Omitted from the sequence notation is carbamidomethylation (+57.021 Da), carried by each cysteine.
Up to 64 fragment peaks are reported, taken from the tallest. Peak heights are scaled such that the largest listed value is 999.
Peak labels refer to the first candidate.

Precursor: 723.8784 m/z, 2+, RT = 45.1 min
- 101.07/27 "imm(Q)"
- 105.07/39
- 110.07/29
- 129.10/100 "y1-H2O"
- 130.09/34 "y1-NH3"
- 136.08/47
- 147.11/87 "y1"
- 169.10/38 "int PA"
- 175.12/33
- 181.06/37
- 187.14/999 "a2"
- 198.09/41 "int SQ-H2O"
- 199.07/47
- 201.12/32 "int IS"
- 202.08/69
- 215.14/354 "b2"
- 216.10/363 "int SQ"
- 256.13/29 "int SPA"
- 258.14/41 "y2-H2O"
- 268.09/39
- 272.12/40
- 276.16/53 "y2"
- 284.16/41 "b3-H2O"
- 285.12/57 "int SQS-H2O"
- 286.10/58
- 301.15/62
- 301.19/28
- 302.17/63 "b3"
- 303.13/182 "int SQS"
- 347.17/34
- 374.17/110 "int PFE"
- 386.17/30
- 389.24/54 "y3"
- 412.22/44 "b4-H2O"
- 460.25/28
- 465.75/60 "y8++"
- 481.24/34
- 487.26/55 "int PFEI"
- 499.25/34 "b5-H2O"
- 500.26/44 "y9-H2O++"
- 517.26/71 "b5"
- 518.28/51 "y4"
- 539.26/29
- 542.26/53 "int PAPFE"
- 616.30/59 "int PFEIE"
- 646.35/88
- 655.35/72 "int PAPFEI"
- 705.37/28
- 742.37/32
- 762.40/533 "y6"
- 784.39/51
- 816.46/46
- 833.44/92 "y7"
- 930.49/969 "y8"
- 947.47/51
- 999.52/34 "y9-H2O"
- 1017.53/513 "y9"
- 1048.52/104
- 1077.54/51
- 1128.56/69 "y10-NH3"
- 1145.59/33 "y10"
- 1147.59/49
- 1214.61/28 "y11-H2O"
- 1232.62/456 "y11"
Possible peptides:
#1 TISQSPAPFEIEK (confidence 0.99)
Mods: none | Share of listed intensity explained: 83% | Backbone bonds with an ion: 10 of 12 | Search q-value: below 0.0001 | From protein: Glutamate--tRNA ligase (gltX1, A0AA86DXL7) | Order not shown by the fragments: T1-I2, P8-F9

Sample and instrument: Species in the dataset: Sulfurospirillum multivorans and Sulfurospirillum cavolei NBRC 109482. Conditions of this sample: material: cells; extract: crude extract, short SDS gel cleanup. Digest: trypsin. Fragmentation: HCD; instrument: Orbitrap Fusion.